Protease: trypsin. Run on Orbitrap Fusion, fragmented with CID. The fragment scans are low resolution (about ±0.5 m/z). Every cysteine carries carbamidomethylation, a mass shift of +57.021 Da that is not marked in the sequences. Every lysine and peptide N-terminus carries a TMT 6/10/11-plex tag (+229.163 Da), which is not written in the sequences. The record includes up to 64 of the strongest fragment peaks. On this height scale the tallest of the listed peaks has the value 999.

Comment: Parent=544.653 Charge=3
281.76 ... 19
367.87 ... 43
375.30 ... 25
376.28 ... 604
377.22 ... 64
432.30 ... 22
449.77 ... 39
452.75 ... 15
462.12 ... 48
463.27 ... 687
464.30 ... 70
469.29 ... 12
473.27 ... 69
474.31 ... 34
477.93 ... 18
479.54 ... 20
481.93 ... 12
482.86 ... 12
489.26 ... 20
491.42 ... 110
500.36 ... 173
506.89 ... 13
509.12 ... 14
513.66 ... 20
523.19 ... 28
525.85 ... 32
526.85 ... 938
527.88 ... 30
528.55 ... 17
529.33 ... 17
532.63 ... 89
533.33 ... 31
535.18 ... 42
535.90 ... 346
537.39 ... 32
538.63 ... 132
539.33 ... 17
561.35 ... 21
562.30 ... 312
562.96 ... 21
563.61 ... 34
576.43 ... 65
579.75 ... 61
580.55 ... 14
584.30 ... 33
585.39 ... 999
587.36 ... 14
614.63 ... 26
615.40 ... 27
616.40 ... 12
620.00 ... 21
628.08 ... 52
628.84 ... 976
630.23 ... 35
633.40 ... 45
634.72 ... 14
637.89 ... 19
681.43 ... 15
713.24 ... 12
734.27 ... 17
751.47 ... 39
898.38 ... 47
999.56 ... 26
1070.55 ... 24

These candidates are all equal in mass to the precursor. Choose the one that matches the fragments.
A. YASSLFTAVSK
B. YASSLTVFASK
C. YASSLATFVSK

A fits best. Matched b and y fragment ions: 13 for A, 7 for B and 9 for C.

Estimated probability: 0.99
Fragment matches: 628.84 (b10(2+)), 526.85 (b8-H2O(2+)), 463.27 (y2), 376.28 (y1), 535.90 (b8(2+)), 562.30 (y3), 500.36 (b7(2+)), 538.63 (parent-H2O(3+)), 491.42 (b7-H2O(2+)), 532.63 (y8-H2O(2+) or y8-NH3(2+)), 377.22 (y1 13C), 898.38 (b6), 633.40 (y4), 449.77 (b6(2+)), 751.47 (b5), 533.33 (b3-H2O), 615.40 (y4-H2O), 999.56 (b7), 1070.55 (b8), 432.30 (y6-H2O(2+)), 616.40 (y4-H2O 13C)